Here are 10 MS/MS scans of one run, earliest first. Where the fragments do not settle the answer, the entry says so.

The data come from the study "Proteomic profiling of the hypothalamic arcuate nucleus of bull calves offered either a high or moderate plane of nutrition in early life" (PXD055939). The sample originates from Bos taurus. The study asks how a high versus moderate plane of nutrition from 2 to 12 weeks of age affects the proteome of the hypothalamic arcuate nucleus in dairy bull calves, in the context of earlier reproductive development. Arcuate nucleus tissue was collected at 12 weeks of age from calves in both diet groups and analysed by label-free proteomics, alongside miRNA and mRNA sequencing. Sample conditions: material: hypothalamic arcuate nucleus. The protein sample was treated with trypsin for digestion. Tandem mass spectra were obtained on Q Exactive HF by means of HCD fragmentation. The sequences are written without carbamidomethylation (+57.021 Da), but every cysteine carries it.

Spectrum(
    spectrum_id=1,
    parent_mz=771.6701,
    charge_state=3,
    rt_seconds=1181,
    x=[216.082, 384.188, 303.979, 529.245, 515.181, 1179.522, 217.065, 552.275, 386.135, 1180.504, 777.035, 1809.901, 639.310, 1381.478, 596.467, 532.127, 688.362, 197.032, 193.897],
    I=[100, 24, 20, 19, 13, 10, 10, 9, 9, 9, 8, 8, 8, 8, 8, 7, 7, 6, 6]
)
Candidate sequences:
1) CSHFFQMKNISFCGCHPR (0.35)
Assignments: b9 at 1180.504

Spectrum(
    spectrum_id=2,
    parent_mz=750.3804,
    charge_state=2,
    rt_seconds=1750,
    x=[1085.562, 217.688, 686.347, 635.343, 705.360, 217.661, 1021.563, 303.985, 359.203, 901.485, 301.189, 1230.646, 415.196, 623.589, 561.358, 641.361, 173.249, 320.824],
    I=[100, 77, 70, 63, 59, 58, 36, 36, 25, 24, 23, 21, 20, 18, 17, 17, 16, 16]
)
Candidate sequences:
1) AAQGSPSPVPSM[Oxidation]VQK (0.60)
Assignments: b5 at 415.196, y6-CH4SO at 641.361, y6 at 705.360, y8 at 901.485, y10-CH4SO at 1021.563, y10 at 1085.562

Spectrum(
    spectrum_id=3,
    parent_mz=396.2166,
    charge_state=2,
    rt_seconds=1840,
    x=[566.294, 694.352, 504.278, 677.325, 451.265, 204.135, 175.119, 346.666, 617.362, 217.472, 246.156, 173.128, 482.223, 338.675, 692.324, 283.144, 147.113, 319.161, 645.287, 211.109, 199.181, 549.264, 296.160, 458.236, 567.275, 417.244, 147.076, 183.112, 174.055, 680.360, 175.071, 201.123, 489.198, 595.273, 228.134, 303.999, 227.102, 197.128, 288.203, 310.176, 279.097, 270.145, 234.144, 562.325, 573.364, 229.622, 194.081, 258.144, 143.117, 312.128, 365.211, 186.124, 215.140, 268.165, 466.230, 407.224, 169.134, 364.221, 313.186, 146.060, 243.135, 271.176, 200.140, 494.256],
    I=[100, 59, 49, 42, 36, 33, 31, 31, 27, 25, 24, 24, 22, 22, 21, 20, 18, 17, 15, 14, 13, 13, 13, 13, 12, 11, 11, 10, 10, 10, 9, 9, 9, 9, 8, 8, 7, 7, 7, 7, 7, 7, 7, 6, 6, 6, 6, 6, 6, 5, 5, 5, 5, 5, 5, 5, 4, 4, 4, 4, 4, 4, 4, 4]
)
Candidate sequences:
1) SSLSLER (0.50)
2) SSLSELR (0.10)
Assignments (first sequence): a2 at 147.076, b2 at 175.071, y1 at 175.119, b3-H2O at 270.145, y3 at 417.244, y4 at 504.278, y5 at 617.362

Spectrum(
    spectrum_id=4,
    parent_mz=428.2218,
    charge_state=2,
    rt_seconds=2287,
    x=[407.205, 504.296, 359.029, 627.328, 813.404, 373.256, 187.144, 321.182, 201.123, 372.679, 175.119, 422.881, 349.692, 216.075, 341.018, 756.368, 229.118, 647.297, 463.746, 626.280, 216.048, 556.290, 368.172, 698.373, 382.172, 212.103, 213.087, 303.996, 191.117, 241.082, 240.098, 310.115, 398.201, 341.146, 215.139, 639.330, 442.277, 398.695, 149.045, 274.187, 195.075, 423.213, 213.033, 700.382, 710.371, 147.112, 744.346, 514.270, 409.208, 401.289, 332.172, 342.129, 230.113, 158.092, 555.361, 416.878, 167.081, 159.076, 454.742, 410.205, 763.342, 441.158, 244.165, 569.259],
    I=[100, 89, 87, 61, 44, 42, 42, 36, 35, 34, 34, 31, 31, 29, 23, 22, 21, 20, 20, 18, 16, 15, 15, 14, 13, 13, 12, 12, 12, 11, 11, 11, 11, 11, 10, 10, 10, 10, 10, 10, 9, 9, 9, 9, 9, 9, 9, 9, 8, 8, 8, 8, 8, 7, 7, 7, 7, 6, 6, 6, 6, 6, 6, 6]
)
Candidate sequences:
1) VEAAYFR (0.60)
Assignments: y1-NH3 at 158.092, y1 at 175.119, a2 at 201.123, b2 at 229.118, y4 at 556.290, y5 at 627.328, y6 at 756.368

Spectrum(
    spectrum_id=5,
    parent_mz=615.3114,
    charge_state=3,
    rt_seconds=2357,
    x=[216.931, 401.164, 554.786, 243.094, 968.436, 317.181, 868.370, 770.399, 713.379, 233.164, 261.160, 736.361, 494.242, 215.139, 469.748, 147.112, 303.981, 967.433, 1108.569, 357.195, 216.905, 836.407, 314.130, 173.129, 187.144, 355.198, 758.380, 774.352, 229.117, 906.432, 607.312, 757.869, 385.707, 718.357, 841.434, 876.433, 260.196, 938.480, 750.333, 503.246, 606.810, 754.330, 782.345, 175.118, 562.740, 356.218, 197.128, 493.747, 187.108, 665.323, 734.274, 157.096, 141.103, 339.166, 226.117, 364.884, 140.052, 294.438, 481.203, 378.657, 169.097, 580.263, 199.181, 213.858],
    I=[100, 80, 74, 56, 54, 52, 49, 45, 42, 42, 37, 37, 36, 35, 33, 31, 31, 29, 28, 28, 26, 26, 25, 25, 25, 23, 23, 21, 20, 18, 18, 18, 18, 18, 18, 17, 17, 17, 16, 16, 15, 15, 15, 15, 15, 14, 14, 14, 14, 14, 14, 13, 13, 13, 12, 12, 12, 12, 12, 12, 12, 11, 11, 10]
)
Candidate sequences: unknown

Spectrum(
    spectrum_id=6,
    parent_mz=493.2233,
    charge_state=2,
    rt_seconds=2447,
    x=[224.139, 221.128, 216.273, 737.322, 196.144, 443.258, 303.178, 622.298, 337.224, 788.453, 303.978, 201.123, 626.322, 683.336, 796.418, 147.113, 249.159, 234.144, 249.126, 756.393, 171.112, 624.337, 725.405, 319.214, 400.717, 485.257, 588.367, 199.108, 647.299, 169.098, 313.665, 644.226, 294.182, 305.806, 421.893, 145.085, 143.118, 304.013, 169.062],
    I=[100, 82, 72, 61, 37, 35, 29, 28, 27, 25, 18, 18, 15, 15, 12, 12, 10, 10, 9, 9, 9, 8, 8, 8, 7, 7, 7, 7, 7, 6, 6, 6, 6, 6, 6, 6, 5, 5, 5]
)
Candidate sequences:
1) TFDGFDQR (0.45)
Assignments: a2 at 221.128, b2 at 249.126, y2 at 303.178, y5 at 622.298, y6 at 737.322

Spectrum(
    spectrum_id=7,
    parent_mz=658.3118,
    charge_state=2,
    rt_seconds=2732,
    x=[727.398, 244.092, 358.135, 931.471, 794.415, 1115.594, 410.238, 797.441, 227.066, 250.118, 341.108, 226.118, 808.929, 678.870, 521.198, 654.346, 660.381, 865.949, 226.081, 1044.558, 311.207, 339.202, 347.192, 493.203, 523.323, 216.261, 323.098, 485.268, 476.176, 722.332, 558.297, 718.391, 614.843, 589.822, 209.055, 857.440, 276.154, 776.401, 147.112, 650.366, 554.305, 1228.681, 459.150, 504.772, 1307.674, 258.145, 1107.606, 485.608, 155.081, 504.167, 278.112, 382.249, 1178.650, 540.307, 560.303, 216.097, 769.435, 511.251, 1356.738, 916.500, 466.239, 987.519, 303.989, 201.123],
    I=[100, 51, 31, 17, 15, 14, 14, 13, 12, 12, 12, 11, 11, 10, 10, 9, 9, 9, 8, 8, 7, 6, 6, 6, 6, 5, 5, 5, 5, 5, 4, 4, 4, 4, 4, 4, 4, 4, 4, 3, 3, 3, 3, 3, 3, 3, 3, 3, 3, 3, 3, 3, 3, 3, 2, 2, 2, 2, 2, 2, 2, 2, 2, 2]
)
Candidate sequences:
1) EEVHVPDEFSK (0.55)
Assignments: y1 at 147.112, y6 at 722.332
Probable second peptide in the scan: DQNYPGAIAIHHPNVAEK (3+, m/z 658.67): b2 at 244.092, y2 at 276.154, y3 at 347.192, b3 at 358.135, b4 at 521.198, y5 at 560.303, y7 at 794.415, y8 at 931.471, y9 at 1044.558, y10 at 1115.594, y11 at 1228.681, y13 at 1356.738

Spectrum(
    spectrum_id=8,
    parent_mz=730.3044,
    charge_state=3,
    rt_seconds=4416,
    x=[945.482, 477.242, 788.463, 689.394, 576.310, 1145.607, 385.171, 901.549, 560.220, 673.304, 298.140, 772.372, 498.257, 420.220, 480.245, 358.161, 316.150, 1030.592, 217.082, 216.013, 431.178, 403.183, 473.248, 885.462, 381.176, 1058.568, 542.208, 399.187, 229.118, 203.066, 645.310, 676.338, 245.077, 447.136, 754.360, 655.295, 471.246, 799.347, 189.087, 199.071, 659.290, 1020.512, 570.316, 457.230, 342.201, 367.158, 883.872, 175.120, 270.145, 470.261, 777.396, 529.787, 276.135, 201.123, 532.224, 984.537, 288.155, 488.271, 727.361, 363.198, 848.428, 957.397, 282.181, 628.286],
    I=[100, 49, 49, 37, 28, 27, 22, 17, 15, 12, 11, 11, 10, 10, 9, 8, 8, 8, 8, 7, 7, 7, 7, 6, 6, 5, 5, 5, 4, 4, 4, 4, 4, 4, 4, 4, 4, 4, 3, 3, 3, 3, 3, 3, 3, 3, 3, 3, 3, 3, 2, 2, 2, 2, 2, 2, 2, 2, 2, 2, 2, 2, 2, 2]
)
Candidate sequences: no reliable match
Several fragments fit a peptide of similar m/z: SDIDEIVLVGGSTR (2+, m/z 730.88): y1 at 175.120, b2 at 203.066, b3 at 316.150, y3 at 363.198, y4 at 420.220, b4 at 431.178, y5 at 477.242, b5 at 560.220, y6 at 576.310, b6 at 673.304, y7 at 689.394, b7 at 772.372, y8 at 788.463, b8 at 885.462, y9 at 901.549, y10 at 1030.592

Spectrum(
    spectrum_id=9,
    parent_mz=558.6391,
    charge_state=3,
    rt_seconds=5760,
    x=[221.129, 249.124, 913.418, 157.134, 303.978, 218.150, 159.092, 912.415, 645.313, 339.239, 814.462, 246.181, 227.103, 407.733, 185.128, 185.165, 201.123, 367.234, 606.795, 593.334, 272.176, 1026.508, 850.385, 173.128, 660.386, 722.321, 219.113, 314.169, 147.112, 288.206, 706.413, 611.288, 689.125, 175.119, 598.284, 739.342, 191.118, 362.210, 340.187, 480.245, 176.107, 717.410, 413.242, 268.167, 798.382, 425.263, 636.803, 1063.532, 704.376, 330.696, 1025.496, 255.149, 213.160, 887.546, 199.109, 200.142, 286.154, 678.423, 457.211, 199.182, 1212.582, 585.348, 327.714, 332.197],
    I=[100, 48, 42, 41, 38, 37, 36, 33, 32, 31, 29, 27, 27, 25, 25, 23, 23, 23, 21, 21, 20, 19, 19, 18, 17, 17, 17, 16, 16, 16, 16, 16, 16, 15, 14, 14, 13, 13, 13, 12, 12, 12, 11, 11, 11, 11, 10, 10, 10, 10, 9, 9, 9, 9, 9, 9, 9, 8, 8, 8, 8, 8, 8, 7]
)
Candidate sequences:
1) FALLQEGTPGPLQFR (0.90)
Explained intensity: 12% | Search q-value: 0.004
Assignments: y1 at 175.119, a2 at 191.118, b2 at 219.113, y5++ at 330.696, b3 at 332.197, y7++ at 407.733, y5 at 660.386, y6 at 717.410, y7 at 814.462

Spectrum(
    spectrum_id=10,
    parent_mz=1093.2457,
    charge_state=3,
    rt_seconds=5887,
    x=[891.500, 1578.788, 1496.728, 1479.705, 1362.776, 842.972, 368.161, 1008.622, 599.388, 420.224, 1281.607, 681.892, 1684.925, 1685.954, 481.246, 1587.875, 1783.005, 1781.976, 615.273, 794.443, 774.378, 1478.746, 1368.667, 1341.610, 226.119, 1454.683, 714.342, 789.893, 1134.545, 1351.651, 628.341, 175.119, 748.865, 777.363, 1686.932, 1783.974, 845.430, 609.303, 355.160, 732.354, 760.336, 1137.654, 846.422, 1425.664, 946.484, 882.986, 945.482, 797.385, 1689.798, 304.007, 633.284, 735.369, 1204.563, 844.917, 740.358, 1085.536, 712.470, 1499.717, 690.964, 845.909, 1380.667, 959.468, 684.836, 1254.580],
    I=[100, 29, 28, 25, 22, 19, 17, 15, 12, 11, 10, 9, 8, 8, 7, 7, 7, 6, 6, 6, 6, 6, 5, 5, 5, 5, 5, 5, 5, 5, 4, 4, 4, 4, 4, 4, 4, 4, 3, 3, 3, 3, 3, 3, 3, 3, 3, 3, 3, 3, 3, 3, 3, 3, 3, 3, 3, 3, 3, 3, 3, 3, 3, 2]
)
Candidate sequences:
1) QASQHPQPLSFFQPPPQPQEPQALPTLLR (0.90)
Explained intensity: 64% | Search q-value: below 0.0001
Assignments: y1 at 175.119, int(PQ) at 226.119, int(PQE) at 355.160, int(QPPP) at 420.224, y5 at 599.388, y12++ at 681.892, b12++ at 684.836, y6 at 712.470, b13-NH3++ at 740.358, b13++ at 748.865, b7-NH3 at 760.336, b7 at 777.363, y14++ at 794.443, b14++ at 797.385, y15++ at 842.972, b15++ at 845.909, y16-NH3++ at 882.986, y16++ at 891.500, y9 at 1008.622, y10 at 1137.654, b11-NH3 at 1204.563, b12-NH3 at 1351.651, y12 at 1362.776, b12 at 1368.667, b13-NH3 at 1479.705, b13 at 1496.728, y14 at 1587.875, y15 at 1684.925, y16 at 1781.976
Probable second peptide in the scan: GYFIQPTVFGDVQDGMTIAK (2+, m/z 1094.05): b3 at 368.161, b4 at 481.246, b5 at 609.303, y7 at 735.369, y11 at 1134.545, y12 at 1281.607, y15 at 1578.788